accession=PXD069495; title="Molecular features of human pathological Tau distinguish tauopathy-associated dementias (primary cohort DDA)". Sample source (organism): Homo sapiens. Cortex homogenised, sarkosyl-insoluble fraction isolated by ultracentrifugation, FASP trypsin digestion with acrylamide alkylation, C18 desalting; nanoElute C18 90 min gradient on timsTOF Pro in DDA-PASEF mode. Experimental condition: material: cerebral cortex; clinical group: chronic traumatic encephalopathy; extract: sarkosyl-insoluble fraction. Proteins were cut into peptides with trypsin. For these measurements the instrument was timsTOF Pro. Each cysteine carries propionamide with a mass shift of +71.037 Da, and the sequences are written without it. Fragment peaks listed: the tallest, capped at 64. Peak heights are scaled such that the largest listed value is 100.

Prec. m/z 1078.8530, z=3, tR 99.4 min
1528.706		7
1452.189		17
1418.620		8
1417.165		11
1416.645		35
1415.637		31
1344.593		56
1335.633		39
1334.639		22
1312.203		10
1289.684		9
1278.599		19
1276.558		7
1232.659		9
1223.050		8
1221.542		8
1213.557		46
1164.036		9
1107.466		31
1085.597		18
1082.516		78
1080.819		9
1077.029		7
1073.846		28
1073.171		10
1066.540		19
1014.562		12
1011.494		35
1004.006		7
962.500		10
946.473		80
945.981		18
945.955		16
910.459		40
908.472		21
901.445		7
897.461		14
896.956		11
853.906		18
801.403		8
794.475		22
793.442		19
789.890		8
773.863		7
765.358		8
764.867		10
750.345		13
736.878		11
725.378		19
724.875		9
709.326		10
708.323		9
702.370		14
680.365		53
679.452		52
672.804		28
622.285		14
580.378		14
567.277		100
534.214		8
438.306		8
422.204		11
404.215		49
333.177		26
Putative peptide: KPVIAAVN(deam)GYAFGGGCELAMMCDIIYAGEK (0.99)
Molecular formula: C143H224N34O43S4; Theoretical neutral mass: 3233.5269 Da; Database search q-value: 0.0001; From protein: Enoyl-CoA hydratase, mitochondrial (ECHS1, P30084); Location: 128-157; Species: Homo sapiens; Stretches of unproven order: K1-I4, G9-Y10, C16-E17, G28-K30
Labelled peaks:
mz,ion
333.177,y3
404.215,y4
567.277,y5
680.365,y6
793.442,y7
908.472,y8
1082.516,y9
1213.557,y10
1344.593,y11
672.804,y11²⁺
1415.637,y12
708.323,y12²⁺
1528.706,y13
764.867,y13²⁺
438.306,b4
580.378,b6
679.452,b7
794.475,b8
1014.562,b10
1085.597,b11
1232.659,b12
1289.684,b13
702.370,b15²⁺
853.906,b17²⁺
910.459,b18²⁺
945.981,b19²⁺
1011.494,b20²⁺
1077.029,b21²⁺
1164.036,b22²⁺
1221.542,b23²⁺
1334.639,b25²⁺
901.445,b18-H2O²⁺
1073.171,parent-NH3³⁺
1416.645,y12 isotope